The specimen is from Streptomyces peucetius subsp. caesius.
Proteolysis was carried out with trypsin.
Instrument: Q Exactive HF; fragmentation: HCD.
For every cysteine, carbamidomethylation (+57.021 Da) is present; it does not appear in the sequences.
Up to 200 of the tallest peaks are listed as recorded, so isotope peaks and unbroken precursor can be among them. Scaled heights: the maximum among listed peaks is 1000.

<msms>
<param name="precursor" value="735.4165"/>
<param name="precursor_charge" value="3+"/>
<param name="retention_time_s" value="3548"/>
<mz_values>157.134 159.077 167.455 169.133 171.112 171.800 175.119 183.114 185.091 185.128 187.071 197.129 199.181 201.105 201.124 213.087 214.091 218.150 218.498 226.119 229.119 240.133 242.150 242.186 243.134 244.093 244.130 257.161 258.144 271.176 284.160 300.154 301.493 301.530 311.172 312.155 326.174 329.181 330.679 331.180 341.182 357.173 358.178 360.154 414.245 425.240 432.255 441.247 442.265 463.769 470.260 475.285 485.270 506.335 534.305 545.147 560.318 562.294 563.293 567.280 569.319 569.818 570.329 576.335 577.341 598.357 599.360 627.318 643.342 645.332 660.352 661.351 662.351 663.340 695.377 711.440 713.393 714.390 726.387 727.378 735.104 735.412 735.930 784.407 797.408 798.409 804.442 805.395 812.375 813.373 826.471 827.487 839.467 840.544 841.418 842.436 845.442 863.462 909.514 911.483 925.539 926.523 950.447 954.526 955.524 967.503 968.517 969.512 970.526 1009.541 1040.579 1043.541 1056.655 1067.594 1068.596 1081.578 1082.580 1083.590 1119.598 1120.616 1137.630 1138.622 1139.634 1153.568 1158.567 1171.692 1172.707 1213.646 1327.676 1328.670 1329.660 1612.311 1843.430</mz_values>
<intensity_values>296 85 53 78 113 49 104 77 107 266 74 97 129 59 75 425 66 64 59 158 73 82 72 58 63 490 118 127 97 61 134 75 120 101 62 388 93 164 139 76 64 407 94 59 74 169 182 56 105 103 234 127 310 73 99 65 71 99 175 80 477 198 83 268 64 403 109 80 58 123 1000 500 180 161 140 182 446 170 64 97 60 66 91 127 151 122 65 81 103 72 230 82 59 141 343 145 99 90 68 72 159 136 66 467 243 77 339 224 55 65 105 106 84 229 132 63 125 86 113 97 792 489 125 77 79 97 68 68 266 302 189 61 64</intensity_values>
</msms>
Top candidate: GGELLKDAGLLPDVLHTSLQK [0.99]
PTMs: none | Bond coverage: 13 of 20 | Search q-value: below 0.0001 | Source protein: 2,3-bisphosphoglycerate-dependent phosphoglycerate mutase (gpmA, A0ABY6I7I8) | Protein's organism: Streptomyces peucetius | Neutral mass: 2203.228 Da
Explained peaks: 475.29 = y4 | 576.34 = y5 | 826.47 = y7 | 925.54 = y8 | 1040.58 = y9 | 1137.63 = y10 | 569.32 = y10^2+ | 244.09 = b3 | 357.17 = b4 | 470.26 = b5 | 598.36 = b6 | 713.39 = b7 | 784.41 = b8 | 954.53 = b10 | 1067.59 = b11 | 534.31 = b11^2+ | 257.16 = y2-18 | 258.14 = y2-17 | 1119.60 = y10-18 | 1120.62 = y10-17 | 560.32 = y10-18^2+ | 695.38 = b7-18 | 329.18 = a4 | 442.27 = a5 | 926.52 = a10 | 735.41 = prec^3+ | 242.15 = internal AGL | 300.15 = internal GEL | 312.16 = internal PDV | 425.24 = internal LPDV | 562.29 = internal PDVLH | 358.18 = b4 13C | 569.82 = y10^2+ 13C | 577.34 = y5 13C | 599.36 = b6 13C | 714.39 = b7 13C | 955.52 = b10 13C | 1068.60 = b11 13C